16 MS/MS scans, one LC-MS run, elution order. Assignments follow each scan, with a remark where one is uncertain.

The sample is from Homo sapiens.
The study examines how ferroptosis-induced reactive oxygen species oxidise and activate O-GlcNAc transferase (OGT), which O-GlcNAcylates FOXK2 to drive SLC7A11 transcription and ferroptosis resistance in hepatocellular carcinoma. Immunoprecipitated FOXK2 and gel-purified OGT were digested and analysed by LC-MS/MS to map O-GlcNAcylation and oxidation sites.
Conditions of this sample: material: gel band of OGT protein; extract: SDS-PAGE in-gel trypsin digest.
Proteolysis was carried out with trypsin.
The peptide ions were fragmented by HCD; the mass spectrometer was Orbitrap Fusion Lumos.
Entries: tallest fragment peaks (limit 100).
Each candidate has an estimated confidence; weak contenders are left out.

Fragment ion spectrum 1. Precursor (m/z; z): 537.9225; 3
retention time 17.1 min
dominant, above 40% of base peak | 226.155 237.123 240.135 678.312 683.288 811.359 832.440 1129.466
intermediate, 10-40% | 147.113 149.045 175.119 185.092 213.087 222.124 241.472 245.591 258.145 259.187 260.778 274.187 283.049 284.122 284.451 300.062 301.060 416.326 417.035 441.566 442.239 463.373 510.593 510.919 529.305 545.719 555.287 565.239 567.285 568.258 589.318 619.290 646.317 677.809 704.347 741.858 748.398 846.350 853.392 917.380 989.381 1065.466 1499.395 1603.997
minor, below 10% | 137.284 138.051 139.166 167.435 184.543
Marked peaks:
ion	m/z
y1	175.12
y2	274.19
y4	568.26
y5	683.29
y6	846.35
y7	917.38
y9	1129.47
y9^2	565.24
y11^2	677.81
y12^2	741.86
b2	258.15
y5-CH4SO	619.29
y7-CH4SO	853.39
y9-CH4SO	1065.47
b2-H2O	240.14
b7-H2O	748.40
int PDA	284.12
y11^2 iso1	678.31
Candidate sequences:
- EKPKPDAYDM(ox)M(ox)VR: very high, 99%

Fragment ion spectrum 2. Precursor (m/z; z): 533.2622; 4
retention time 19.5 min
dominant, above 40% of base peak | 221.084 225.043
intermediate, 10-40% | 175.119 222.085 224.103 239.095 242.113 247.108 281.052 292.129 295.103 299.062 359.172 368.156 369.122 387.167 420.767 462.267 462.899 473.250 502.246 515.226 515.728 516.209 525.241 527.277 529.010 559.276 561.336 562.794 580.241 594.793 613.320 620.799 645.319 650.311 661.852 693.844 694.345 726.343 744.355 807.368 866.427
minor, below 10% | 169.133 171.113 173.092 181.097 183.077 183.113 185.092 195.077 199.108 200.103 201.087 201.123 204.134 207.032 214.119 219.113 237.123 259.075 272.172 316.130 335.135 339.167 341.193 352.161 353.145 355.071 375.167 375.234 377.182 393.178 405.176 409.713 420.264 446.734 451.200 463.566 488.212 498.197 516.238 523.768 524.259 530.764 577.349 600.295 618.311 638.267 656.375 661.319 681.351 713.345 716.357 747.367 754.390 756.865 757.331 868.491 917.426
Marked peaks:
ion	m/z
y1	175.12
y2	272.17
y8^2	473.25
y9^2	530.76
y10^2	559.28
y11^2	594.79
y12^2	645.32
y13^2	693.84
y13^3	462.90
b6	600.30
b8	744.36
y10-CH4SO^2	527.28
y11-CH4SO^2	562.79
y12-CH4SO^2	613.32
y14-H2O^2	713.35
y15-H2O^2	756.87
b4-NH3^2	199.11
b8-H2O	726.34
a8	716.36
precursor-NH3^4	529.01
y13^2 iso1	694.35
Candidate sequences:
- KVADEGSGPTAGDM(ox)AGLERPR: high, 90%

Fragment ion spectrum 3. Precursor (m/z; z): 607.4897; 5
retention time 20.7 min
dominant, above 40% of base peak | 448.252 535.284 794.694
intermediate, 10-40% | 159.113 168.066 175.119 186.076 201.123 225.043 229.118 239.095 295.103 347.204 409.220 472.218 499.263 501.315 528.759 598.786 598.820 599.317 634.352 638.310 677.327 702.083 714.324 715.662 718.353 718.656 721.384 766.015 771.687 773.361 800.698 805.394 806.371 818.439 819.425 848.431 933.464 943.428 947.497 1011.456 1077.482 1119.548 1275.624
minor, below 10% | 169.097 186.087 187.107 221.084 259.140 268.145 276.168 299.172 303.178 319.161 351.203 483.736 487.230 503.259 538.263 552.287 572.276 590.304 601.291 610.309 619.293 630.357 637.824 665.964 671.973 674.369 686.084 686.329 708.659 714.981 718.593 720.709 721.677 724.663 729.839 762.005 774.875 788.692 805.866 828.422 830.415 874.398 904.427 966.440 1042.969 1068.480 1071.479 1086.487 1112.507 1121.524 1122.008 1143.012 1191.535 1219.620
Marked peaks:
ion	m/z
y1	175.12
y2	276.17
y3	347.20
y4	448.25
y5	535.28
y5^2	268.15
y6	634.35
y7	721.38
y15^2	805.87
y16^2	874.40
y18^3	665.96
b2	229.12
b7	828.42
b18^3	714.32
b20^3	771.69
b21^3	800.70
y2-NH3	259.14
b19-H2O^2	1112.51
b21-H2O^2	1191.54
a2	201.12
int VNRE	499.26
Candidate sequences:
- VETVNREPLTM(ox)HSDREDDTASVSTATR: very high, 99%

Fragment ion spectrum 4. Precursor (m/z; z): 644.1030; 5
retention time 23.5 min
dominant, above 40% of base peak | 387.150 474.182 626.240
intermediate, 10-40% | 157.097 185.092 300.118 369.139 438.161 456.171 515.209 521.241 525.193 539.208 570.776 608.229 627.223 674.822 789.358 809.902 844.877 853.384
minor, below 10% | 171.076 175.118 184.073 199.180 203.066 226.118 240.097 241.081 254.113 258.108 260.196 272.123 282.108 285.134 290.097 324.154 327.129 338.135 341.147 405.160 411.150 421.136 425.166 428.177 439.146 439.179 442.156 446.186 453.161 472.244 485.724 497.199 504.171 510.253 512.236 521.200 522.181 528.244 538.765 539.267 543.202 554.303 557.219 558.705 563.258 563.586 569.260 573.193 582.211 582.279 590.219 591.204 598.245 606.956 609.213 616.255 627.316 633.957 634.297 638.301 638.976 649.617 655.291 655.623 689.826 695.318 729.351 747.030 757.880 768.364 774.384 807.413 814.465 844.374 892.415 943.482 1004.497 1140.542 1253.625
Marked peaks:
ion	m/z
y1	175.12
y5	554.30
y10^2	510.25
y11^2	538.77
y12^2	582.28
y14^2	689.83
y19^3	655.29
b8^2	485.72
b8^3	324.15
b9^2	521.24
b10	1140.54
b10^2	570.78
b11	1253.63
b11^2	627.32
b9-H2O^2	512.24
y11^2 iso1	539.27
y19^3 iso1	655.62
Candidate sequences:
- AHREM(ox)LESAVLPPEDM(ox)SQSGPSGSHPQGPR: high, 90%

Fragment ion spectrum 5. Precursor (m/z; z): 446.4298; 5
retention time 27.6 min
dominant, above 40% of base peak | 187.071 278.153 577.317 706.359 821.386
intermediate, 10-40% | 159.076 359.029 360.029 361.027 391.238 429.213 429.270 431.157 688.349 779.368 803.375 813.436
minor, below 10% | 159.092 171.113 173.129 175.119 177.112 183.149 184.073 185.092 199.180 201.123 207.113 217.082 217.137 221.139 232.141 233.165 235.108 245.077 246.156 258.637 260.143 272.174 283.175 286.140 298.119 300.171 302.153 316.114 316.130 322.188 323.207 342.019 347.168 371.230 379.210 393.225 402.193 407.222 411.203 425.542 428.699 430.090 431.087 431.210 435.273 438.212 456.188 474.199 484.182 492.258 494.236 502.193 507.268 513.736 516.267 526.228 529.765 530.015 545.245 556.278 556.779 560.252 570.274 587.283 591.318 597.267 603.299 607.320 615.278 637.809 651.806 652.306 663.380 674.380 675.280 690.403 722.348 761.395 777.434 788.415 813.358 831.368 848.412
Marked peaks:
ion	m/z
y1	175.12
y2	322.19
y3	379.21
y4	516.27
y4^2	258.64
y5	603.30
y5^2	302.15
y7	813.44
y7^2	407.22
b10^2	570.27
y12-NH3^2	722.35
a2	183.15
Candidate sequences:
- LPSVHPHHSM(ox)LYPLSHGFR: high, 90%

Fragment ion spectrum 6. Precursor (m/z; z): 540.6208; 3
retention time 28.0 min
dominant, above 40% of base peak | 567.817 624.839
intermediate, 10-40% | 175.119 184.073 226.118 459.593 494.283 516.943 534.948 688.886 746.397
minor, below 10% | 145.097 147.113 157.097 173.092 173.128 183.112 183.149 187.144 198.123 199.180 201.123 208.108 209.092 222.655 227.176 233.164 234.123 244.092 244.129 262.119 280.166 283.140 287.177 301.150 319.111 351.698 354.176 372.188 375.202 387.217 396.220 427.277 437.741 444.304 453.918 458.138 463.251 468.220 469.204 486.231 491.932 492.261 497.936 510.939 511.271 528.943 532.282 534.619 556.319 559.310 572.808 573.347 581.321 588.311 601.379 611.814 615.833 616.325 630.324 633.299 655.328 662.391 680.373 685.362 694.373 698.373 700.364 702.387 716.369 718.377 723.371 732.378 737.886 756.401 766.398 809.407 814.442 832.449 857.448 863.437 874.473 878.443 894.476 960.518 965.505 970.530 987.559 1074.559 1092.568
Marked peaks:
ion	m/z
y1	175.12
y7	960.52
b6	559.31
b9	874.47
b11^2	572.81
b12^2	630.32
b13^2	723.37
precursor-H2O^3	534.62
precursor-NH3^3	534.95
Candidate sequences:
- TGVSITTLTRNDWR: low, 40%

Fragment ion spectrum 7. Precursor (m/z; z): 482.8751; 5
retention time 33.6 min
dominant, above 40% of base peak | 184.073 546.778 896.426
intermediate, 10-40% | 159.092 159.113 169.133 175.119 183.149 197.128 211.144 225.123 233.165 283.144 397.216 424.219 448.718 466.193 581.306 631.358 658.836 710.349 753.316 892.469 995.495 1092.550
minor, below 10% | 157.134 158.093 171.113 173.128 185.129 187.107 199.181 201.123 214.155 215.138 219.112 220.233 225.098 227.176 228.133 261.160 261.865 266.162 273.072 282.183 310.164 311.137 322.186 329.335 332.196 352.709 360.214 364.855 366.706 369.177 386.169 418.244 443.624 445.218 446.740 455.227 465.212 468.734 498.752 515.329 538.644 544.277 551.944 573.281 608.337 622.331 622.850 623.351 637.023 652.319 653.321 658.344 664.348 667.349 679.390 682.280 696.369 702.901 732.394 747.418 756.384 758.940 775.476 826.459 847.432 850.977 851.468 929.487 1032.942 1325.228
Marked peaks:
ion	m/z
y1	175.12
y7	892.47
y7^2	446.74
y10^2	631.36
y13^2	758.94
y14^3	538.64
y15^2	850.98
y17^3	637.02
b2	261.16
b3	332.20
y1-NH3	158.09
y10-NH3^2	622.85
a2	233.17
y10-NH3^2 iso1	623.35
Candidate sequences:
- FLAAVAHSPLAAQLKPM(ox)TPFKR: high, 90%
Probably co-isolated: LQLPVWEYKDR, charge 3, m/z 482.93; its peaks: y4 581.31, y5 710.35, y6 896.43, y7 995.50, y8 1092.55

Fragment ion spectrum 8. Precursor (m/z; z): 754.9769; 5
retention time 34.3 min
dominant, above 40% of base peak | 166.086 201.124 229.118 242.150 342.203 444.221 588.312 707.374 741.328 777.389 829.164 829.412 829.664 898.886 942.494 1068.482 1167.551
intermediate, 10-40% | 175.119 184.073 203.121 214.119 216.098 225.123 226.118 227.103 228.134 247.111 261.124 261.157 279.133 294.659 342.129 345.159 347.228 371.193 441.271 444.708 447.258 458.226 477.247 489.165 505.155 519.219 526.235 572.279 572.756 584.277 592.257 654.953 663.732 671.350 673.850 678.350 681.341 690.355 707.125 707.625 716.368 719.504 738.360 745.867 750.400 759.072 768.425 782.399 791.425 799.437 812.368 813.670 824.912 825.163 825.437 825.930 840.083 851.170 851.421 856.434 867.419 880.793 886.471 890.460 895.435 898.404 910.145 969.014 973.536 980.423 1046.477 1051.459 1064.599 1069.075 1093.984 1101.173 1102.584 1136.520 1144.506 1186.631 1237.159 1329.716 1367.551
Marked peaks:
ion	m/z
y1	175.12
y4	444.22
y5	572.28
y6	671.35
y7	799.44
y12^2	678.35
y14^2	782.40
y17^2	969.01
y19^2	1069.08
y24^3	886.47
y25^3	910.15
y26^3	942.49
b2	242.15
b3	371.19
b4	458.23
y13-NH3^2	738.36
b2-NH3	225.12
Candidate sequences:
- LQESPEDM(ox)PAGQTPHTVILFAHNDLVDKVQPGDR: high, 90%

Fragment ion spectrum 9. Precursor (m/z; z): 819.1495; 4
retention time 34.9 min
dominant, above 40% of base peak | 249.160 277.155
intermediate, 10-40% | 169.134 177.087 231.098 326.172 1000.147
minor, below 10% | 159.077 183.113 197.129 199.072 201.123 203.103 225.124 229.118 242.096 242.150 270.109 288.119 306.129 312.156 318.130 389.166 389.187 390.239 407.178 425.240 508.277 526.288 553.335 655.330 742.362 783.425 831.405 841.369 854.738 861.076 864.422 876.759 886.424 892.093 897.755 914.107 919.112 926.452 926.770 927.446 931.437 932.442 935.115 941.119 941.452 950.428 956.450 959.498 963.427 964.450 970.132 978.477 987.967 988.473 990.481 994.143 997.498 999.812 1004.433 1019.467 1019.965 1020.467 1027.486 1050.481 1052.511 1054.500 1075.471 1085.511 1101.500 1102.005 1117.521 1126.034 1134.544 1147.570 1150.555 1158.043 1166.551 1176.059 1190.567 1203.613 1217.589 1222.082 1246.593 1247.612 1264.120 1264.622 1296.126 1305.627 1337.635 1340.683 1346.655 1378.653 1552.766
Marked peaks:
ion	m/z
y2	177.09
y3	306.13
y4	407.18
y8	831.41
y9	959.50
y11	1203.61
y12	1340.68
y14	1552.77
y17^2	926.45
y19^2	997.50
y21^2	1147.57
y24^2	1378.65
y26^3	999.81
b2	277.16
b3	390.24
b8	1117.52
b18^2	1101.50
b19^2	1158.04
b20^2	1222.08
y2-H2O	159.08
y3-H2O	288.12
y4-H2O	389.17
y23-H2O^2	1296.13
b7-NH3	963.43
a2	249.16
int PV-CO	169.13
int VT-H2O	183.11
int PV	197.13
int VT	201.12
int TE-CO	203.10
int VE	229.12
int TE	231.10
int LQ	242.15
int TES	318.13
int PVE	326.17
int LQM(ox)	389.19
int PVEV	425.24
int PVEVT	526.29
int PVEVTE	655.33
y26^3 iso1	1000.15
b18^2 iso1	1102.01
Candidate sequences:
- LYLQM(ox)WEHYAAGNKPDHMIKPVEVTESA: very high, 98%

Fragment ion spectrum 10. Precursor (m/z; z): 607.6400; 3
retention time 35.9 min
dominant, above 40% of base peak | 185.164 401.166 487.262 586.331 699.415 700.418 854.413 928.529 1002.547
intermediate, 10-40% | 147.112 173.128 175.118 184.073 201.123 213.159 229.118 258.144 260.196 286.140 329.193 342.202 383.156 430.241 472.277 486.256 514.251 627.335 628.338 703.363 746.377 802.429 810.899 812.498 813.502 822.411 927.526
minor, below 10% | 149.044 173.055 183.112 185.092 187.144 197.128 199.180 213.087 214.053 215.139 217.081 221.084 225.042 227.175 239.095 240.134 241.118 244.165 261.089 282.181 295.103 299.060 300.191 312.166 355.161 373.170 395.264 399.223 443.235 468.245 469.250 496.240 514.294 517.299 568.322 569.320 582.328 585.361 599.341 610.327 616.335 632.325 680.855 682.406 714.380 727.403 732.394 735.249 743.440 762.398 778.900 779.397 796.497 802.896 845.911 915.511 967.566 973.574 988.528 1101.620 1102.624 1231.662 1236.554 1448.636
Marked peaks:
ion	m/z
y1	147.11
y2	260.20
y4	472.28
y5	585.36
y6	732.39
y8	973.57
y9	1102.62
y10	1231.66
y10^2	616.34
y11^2	680.86
y12^2	746.38
y13^2	810.90
y14^2	854.41
b2	201.12
b10	1236.55
y6-H2O	714.38
y7-CH4SO	796.50
y13-CH4SO^2	778.90
y14-CH4SO^2	822.41
b2-H2O	183.11
a2	173.13
Candidate sequences:
- ISEMEEELKM(ox)LPDLK: very high, 99%

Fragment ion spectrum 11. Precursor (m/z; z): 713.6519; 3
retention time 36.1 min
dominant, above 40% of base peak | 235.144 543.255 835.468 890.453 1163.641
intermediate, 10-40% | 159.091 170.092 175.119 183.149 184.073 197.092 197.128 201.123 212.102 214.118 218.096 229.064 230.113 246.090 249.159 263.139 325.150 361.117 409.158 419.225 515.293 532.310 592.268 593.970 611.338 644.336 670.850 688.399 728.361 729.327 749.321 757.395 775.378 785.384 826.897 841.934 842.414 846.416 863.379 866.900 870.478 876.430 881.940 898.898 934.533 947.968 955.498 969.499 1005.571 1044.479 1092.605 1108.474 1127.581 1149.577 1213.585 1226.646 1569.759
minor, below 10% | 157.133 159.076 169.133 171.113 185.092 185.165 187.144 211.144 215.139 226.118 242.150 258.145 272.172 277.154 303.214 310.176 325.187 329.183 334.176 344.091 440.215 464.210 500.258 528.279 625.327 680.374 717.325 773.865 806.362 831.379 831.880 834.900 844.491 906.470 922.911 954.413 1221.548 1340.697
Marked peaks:
ion	m/z
y2	303.21
y4	515.29
y5	644.34
y6	775.38
y7	846.42
y9	1108.47
y12^2	749.32
y14^2	863.38
y15^2	898.90
y9-CH4SO	1044.48
y12-CH4SO^2	717.33
y14-CH4SO^2	831.38
y15-CH4SO^2	866.90
y16-NH3^2	954.41
b2-H2O	197.09
b3-H2O	325.15
y14-CH4SO^2 iso1	831.88
Candidate sequences:
- (ac)-ATQADLM(ox)ELDM(ox)AMEPDRK: high, 90%
Probably co-isolated: NMDPLNDNVATLLHQSSDR, charge 3, m/z 714.01; its peaks: y1 175.12, b2 246.09, b3 361.12, y4 464.21, y5 592.27, y6 729.33, y7 842.41, y8 955.50, y10 1127.58, y11 1226.65, y12 1340.70, y14 1569.76

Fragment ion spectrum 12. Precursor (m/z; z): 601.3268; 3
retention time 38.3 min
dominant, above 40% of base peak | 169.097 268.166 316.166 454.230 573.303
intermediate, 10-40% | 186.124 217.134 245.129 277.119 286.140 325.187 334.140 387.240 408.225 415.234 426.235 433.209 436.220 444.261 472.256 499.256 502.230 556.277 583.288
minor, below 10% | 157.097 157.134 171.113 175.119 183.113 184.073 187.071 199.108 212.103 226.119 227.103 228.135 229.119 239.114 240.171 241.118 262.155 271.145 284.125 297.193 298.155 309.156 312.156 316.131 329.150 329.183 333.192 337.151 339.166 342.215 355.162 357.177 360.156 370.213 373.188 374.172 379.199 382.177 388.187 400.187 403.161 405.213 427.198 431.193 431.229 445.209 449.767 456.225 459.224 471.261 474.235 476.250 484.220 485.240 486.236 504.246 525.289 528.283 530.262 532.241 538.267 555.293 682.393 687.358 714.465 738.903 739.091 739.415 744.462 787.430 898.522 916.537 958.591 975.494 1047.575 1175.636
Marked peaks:
ion	m/z
y1	175.12
y6	714.47
y8	1047.58
y9	1175.64
y12^2	738.90
y13^2	787.43
y13^3	525.29
b2	229.12
Candidate sequences:
- IDPSTLQM(ox)WANILKR: high, 90%

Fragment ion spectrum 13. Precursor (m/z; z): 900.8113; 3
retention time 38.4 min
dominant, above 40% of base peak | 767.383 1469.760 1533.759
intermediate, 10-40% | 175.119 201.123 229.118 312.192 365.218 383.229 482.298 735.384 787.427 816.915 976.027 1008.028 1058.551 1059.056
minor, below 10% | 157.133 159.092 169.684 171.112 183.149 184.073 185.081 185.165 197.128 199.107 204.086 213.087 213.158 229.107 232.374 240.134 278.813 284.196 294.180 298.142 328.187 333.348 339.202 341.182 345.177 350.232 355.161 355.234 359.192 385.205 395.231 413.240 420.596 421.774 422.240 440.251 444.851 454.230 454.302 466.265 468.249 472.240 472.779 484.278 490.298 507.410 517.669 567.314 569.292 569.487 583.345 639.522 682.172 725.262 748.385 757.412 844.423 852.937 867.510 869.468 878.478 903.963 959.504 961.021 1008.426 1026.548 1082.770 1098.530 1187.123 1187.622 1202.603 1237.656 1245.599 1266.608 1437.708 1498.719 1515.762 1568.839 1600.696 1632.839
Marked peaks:
ion	m/z
y1	175.12
y4	490.30
y6	748.39
y11	1266.61
y14	1533.76
y14^2	767.38
y15	1632.84
y15^2	816.92
y18^2	959.50
y19^2	1008.03
y20^2	1058.55
y23^2	1187.12
b2	229.12
b3	328.19
b4	385.21
b5	472.24
y11-CH4SO	1202.60
y14-CH4SO	1469.76
y14-H2O	1515.76
y14-CH4SO^2	735.38
y19-CH4SO^2	976.03
y20-CH4SO^2	1026.55
b5-H2O	454.23
b6-H2O	567.31
a2	201.12
int ITP-H2O	294.18
int ITP	312.19
int GSIT	359.19
int PLTA	383.23
int TPLT	413.24
int PLTAV	482.30
y20^2 iso1	1059.06
y23^2 iso1	1187.62
Candidate sequences:
- VEVGSITPLTAVPGLGEM(ox)GKEETLTR: very high, 99%

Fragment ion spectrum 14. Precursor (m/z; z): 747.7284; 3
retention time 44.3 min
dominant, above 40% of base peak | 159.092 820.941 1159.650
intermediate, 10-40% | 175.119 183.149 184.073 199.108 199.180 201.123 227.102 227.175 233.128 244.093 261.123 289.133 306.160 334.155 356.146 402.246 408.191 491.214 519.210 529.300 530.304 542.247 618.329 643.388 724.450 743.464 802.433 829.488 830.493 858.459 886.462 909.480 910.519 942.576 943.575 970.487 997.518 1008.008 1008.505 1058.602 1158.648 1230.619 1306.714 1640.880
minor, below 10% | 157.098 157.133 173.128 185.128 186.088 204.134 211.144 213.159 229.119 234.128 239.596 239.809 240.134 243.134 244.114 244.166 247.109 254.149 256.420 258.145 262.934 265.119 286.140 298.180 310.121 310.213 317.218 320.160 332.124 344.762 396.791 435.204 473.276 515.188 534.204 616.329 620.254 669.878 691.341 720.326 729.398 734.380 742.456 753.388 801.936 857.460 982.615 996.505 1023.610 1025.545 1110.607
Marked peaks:
ion	m/z
y2	204.13
y3	317.22
y5	529.30
y6	616.33
y8	858.46
y15	1640.88
y15^2	820.94
y16^2	886.46
y18^2	1008.01
b2	227.18
a2	199.18
y18^2 iso1	1008.51
Candidate sequences:
- LLDQMPSLEDLKELSPDLGK: high, 90%

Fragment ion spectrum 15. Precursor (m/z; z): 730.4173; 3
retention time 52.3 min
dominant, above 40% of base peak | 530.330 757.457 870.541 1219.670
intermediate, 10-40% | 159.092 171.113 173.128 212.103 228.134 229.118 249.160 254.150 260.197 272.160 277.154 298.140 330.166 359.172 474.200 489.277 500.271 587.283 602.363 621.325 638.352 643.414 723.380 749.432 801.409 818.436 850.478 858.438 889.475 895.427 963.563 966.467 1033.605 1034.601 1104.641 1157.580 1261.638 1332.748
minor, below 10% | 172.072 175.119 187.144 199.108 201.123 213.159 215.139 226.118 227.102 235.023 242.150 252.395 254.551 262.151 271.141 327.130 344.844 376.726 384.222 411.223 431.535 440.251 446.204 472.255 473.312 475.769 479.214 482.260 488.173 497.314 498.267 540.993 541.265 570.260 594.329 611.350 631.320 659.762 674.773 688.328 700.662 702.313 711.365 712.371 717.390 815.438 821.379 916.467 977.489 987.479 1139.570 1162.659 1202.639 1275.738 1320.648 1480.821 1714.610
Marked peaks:
ion	m/z
y1	175.12
y2	262.15
y4	489.28
y5	602.36
y6	749.43
y7	850.48
y8	963.56
y9	1034.60
y10	1162.66
y11	1275.74
b2	277.15
y4-NH3	472.26
a2	249.16
Candidate sequences:
- YIPEAILNLQALTFLNISR: very high, 99%
Probably co-isolated: AVTLDPNFLDAYINLGNVLK, charge 3, m/z 730.73; its peaks: b2 171.11, y2 260.20, b3 272.16, y4 473.31, b5 500.27, y5 530.33, y6 643.41, b7 711.37, y7 757.46, b8 858.44, y8 870.54, y9 1033.61, y10 1104.64, b11 1157.58, y11 1219.67, b12 1320.65, y12 1332.75

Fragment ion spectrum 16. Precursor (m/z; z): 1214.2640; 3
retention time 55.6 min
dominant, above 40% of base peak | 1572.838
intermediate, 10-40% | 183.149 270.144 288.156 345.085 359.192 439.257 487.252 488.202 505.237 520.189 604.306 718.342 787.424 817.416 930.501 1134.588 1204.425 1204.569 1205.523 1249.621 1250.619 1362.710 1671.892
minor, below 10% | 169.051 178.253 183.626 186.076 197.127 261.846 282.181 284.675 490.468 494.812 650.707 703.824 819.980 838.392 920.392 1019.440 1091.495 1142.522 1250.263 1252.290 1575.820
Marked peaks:
ion	m/z
y4	505.24
y5	604.31
y6	718.34
y7	817.42
y8	930.50
y10	1134.59
y11	1249.62
y12	1362.71
y14	1572.84
y15	1671.89
b3	288.16
b4	359.19
b5	487.25
b11	1204.57
b3-H2O	270.14
int VP	197.13
int PLLD	439.26
int PQM(ox)M(ox)	520.19
y11 iso1	1250.62
Candidate sequences:
- SSLAQPQM(ox)M(ox)VVSDVADMFVPLLDGFLVNVNESR: moderate, 80%
- SSLAQPQMM(ox)VVSDVADM(ox)FVPLLDGFLVNVNESR: very low, 5%
The site of the modification is ambiguous.